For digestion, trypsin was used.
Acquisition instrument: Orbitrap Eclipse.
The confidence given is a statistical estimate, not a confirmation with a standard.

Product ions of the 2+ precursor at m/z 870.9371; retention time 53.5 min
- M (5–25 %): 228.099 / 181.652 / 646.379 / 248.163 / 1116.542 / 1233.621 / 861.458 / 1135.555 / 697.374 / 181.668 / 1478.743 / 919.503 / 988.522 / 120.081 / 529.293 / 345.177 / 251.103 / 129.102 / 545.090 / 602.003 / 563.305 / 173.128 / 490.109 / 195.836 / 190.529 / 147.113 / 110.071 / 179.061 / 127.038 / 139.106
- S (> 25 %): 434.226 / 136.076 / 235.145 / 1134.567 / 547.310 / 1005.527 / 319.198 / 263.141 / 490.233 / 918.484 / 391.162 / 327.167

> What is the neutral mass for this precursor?
A neutral mass of 1739.860 Da follows from (m/z − 1.00728) × 2.

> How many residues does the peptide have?
A total of 17 residues.

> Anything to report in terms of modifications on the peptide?
Yes, report deamidation on N14.

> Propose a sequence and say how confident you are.
VYSGTVESGSQVIN(+0.98)ATK (99%)

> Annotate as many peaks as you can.
147.113 is y1 | 248.163 is y2 | 319.198 is y3 | 434.226 is y4 | 547.310 is y5 | 646.379 is y6 | 861.458 is y8 | 918.484 is y9 | 1005.527 is y10 | 1134.567 is y11 | 1233.621 is y12 | 1478.743 is y15 | 263.141 is b2 | 129.102 is y1-H2O | 529.293 is y5-H2O | 1116.542 is y11-H2O | 490.233 is b5-H2O | 235.145 is a2 | 251.103 is YS internal | 345.177 is SGTV internal | 136.076 is Y immonium

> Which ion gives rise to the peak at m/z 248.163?
m/z 248.163: y2, the last 2 residues (TK), charge 1+.

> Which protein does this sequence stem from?
Elongation factor G (fusA, P9WNM7), residues 335 to 351.

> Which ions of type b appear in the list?
b2.